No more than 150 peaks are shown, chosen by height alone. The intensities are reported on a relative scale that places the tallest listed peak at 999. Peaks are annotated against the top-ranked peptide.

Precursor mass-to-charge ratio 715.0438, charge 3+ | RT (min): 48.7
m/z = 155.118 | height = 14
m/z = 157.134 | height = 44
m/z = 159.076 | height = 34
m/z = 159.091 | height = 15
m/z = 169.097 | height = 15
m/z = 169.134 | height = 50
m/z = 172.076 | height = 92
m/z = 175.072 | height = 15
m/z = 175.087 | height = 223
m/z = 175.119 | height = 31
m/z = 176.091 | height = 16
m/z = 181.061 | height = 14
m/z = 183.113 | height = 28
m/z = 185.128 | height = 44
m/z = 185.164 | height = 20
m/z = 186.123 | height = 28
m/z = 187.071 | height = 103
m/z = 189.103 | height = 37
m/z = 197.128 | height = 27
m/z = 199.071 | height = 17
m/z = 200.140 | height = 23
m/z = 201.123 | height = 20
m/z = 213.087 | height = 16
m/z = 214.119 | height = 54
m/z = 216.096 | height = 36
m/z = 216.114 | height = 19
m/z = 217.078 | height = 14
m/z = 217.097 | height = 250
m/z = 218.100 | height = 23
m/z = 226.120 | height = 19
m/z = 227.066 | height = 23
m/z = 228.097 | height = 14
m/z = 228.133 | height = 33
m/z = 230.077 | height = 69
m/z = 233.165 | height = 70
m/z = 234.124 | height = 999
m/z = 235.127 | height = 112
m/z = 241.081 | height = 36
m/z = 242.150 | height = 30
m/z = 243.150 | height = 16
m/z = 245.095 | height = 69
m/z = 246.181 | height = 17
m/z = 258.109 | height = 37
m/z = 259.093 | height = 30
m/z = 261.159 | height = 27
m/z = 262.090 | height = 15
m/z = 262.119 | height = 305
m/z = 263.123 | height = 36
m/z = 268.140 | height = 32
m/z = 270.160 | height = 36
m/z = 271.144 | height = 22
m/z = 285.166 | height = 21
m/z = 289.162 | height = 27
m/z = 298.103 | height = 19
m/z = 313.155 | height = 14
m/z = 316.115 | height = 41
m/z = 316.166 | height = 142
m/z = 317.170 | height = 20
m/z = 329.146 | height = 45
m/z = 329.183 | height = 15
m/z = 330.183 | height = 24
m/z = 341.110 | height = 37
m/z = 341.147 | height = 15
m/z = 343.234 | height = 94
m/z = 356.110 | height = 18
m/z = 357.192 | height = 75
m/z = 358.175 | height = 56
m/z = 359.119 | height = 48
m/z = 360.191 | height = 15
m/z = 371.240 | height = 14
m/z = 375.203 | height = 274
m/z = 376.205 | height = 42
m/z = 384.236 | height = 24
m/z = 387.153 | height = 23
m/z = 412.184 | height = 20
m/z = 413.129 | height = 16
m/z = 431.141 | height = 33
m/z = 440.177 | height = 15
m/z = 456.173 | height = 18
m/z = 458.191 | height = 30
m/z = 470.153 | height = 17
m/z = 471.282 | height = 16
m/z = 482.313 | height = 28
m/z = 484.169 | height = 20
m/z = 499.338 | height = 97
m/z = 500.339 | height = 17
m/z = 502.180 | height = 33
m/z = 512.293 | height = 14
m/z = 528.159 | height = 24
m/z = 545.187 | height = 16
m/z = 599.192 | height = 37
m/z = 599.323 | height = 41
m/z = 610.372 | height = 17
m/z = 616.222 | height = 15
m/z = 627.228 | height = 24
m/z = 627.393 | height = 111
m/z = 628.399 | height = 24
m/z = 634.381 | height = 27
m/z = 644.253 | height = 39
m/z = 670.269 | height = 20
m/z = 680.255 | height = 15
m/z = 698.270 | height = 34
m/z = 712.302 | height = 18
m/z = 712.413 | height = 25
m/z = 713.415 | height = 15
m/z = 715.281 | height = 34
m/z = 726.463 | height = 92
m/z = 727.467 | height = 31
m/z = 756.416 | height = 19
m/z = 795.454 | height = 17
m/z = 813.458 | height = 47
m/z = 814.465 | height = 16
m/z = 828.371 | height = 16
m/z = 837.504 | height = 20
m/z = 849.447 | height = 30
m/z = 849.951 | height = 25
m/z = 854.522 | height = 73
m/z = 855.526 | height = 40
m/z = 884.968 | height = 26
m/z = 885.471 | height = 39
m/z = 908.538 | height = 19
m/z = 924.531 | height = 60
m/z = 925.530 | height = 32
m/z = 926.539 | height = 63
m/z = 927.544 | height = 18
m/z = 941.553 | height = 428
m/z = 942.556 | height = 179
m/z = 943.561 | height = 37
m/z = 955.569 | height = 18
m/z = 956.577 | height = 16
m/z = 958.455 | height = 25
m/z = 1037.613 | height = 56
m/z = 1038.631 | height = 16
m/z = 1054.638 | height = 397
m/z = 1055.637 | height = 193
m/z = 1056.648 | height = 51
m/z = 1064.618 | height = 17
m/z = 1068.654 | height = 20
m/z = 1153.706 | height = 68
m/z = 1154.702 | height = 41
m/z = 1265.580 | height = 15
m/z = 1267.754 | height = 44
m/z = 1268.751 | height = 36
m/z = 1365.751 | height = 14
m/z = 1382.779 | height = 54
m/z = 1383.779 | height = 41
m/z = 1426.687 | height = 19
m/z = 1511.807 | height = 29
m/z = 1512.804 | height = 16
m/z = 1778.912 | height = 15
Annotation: a2 = 234.124 | y8 = 941.553 | y9 = 1054.638 | b2 = 262.119 | b3 = 375.203 | y9+i = 1055.637 | y8+i = 942.556 | a2+i = 235.127 | y5 = 627.393 | internal GE = 187.071 | y4 = 499.338 | y3 = 343.234 | y6 = 726.463 | b3-H2O = 357.192 | y7 = 854.522 | internal FL-CO = 233.165 | internal DN = 230.077 | b2-NH3 = 245.095 | y10 = 1153.706 | y8-NH3 = 924.531 | b3-NH3 = 358.175 | y9-NH3 = 1037.613 | internal NV = 214.119 | y12 = 1382.779 | y9+2i = 1056.648 | internal PV-CO = 169.134 | internal EDN = 359.119 | internal DNV = 329.146 | internal LA-CO = 157.134 | internal LA = 185.128 | y11 = 1267.754 | b3+i = 376.205 | internal GEE = 316.115 | y10+i = 1154.702 | y12+i = 1383.779 | y7+i = 855.526 | y16^2+i = 885.471 | internal AGE = 258.109 | internal EDN-H2O = 341.110 | y8+2i = 943.561 | internal SQ = 216.096 | b2+i = 263.123 | internal EE-H2O = 241.081 | y11+i = 1268.751 | internal GE-CO = 159.076 | internal QV = 228.133 | internal GEED = 431.141 | y8-NH3+i = 925.530 | y6+i = 727.467 | internal EDNV = 458.191 | internal LAG = 242.150 | y15^2 = 849.447 | internal EE = 259.093 | y13 = 1511.807 | internal IS-H2O = 183.113 | y4-NH3 = 482.313 | internal NV-CO = 186.123 | internal PV = 197.128 | internal FL = 261.159 | y11^2 = 634.381 | y16^2 = 884.968 | y15^2+i = 849.951 | y5+i = 628.399 | internal VQR = 384.236 | internal AGEE = 387.153 | internal QV-CO = 200.140 | internal QR = 285.166 | internal IS = 201.123 | y7-NH3 = 837.504 | internal GEE-H2O = 298.103 | y13^2 = 756.416 | y4+i = 500.339 | y5-NH3 = 610.372 | y2 = 246.181 | y13+i = 1512.804 | y8^2 = 471.282 | internal ISQ = 329.183 | internal QVQR = 512.293 | y12-NH3 = 1365.751
Rank 1: NFLAGEEDNVISQVQRPVK 99%
Mods: none
Formula: C93H151N27O31
Calculated monoisotopic mass: 2142.1069 Da
Intensity explained: 73%
Observed mass: 2142.110 Da
Stretches of unproven order: N1-F2, G5-E6, V18-K19

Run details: Cleavage enzyme: trypsin. The method of fragmentation was HCD.